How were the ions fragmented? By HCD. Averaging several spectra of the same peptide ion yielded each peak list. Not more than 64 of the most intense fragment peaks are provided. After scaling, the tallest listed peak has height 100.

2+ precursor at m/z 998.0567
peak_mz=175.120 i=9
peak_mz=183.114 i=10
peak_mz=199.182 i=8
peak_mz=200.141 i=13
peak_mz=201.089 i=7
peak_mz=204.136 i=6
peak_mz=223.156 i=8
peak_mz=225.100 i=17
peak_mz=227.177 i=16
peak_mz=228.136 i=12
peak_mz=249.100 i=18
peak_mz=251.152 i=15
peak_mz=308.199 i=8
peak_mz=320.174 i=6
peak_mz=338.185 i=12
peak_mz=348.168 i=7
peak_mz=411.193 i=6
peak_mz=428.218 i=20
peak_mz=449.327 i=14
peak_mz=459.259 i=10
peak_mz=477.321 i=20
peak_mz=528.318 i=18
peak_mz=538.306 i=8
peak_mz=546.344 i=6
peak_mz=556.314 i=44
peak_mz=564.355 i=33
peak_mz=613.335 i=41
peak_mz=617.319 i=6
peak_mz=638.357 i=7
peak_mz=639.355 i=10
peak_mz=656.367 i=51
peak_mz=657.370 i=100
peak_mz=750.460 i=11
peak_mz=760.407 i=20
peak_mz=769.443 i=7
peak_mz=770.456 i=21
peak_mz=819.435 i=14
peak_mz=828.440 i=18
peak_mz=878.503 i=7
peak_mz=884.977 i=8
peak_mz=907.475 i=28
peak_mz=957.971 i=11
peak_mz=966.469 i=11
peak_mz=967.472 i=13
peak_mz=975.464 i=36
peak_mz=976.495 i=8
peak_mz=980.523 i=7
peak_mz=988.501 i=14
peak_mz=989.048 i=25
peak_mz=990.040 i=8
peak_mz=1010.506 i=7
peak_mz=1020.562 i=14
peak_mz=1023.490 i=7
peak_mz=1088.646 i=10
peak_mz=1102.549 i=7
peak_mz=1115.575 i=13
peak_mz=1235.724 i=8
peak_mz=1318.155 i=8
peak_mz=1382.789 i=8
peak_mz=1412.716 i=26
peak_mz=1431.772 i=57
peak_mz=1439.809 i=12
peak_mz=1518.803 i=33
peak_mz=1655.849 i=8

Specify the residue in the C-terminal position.
K, that is, lysine.

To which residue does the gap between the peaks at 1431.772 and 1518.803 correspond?
The interval measures 87.031 and matches serine (S), residue mass 87.032.

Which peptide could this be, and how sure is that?
IILHSPTNVIFFGPPGTGK
ID confidence: 99%

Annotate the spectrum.
1431.772 = y14 | 556.314 = y6 | 613.335 = y7 | 564.355 = b5 | 1518.803 = y15 | 907.475 = y9 | 989.048 = parent-H2O^2+ | 760.407 = y8 | 477.321 = b4 | 828.440 = y16^2+ | 225.100 = int(HS) | 227.177 = b2 | 251.152 = int(LH) | 1020.562 = y10 | 449.327 = a4 | 819.435 = y16-H2O^2+ | 338.185 = int(LHS) | 1439.809 = b13 | 1088.646 = b10 | 459.259 = y5 | 199.182 = a2 | 1382.789 = b12 | 223.156 = int(LH-CO) | 884.977 = y17^2+ | 538.306 = y6-H2O | 1235.724 = b11 | 1655.849 = y16 | 320.174 = int(LHS-H2O) | 546.344 = b5-H2O | 204.136 = y2

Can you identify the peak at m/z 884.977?
Peak at m/z 884.977, assigned y17^2+: the last 17 residues (LHSPTNVIFFGPPGTGK), charge 2+.

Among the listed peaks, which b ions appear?
b2, b4, b5, b10, b11, b12 and b13.

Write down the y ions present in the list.
y2, y5, y6, y7, y8, y9, y10, y14, y15, y16 and y17.